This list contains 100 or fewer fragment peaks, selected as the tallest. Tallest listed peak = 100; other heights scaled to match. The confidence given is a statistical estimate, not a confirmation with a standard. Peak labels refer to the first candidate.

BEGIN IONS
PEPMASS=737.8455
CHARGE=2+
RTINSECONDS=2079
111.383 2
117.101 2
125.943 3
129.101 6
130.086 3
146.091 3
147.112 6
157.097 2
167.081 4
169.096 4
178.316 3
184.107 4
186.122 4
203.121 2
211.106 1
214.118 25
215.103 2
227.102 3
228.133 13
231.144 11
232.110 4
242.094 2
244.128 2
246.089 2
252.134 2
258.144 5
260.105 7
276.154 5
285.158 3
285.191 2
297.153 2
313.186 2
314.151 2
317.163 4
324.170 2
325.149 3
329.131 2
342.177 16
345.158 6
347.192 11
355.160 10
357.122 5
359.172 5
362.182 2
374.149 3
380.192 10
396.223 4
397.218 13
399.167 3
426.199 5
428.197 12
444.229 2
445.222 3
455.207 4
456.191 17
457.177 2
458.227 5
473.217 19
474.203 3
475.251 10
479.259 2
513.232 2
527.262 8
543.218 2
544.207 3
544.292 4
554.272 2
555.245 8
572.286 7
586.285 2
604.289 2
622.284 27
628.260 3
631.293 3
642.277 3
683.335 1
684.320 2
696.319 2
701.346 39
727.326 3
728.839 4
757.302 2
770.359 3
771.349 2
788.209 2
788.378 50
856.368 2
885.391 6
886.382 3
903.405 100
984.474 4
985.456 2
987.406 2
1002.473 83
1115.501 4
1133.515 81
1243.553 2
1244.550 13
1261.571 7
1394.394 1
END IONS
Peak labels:
mz,ion
147.11,y1 +K
276.15,y2 +E
347.19,y3 +A
475.25,y4 +Q
604.29,y5 +E
701.35,y6 +P
788.38,y7 +S
903.41,y8 +D
1002.47,y9 +V
1133.52,y10 +M
1261.57,y11 +Q
631.29,y11^2
214.12,b3 +GGV
342.18,b4 +Q
473.22,b5 +M
572.29,b6 +V
129.10,y1-18
130.09,y1-17
258.14,y2-18
458.23,y4-17
586.29,y5-18
683.34,y6-18
684.32,y6-17
771.35,y7-17
885.39,y8-18
886.38,y8-17
1115.50,y10-18
1243.55,y11-18
1244.55,y11-17
622.28,y11-18^2
324.17,b4-18
325.15,b4-17
455.21,b5-18
456.19,b5-17
554.27,b6-18
186.12,a3
445.22,a5
544.29,a6
728.84,precursor-18^2
157.10,internal-GV
215.10,internal-VD
227.10,internal-PE
228.13,internal-VQ
232.11,internal-QM-28
260.11,internal-QM
285.16,internal-GVQ
355.16,internal-PEQ
359.17,internal-VQM
426.20,internal-PEQA
474.20,internal-QMVD
Potential peptides: {"GGVQMVDSPEQAEK": "99%"}
Molecular formula: C60H99N17O24S
Explained intensity: 79%
Cleavages seen: 11 of 13
Precursor neutral mass: 1473.676 Da
Order taken from the database: G1-V3

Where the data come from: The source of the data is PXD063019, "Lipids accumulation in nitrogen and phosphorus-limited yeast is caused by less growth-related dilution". The study's record names Yarrowia lipolytica and Rhodotorula toruloides. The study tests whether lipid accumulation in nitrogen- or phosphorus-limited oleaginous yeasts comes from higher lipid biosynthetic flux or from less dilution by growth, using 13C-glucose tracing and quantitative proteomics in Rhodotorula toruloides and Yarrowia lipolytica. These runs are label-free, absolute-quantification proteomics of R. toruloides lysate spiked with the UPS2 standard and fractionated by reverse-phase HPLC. Sample conditions: strain: IFO0880; material: cells; method: label-free data-dependent acquisition, Orbitrap Fusion Lumos. Protein cleavage by trypsin. Spectra were acquired by HCD fragmentation.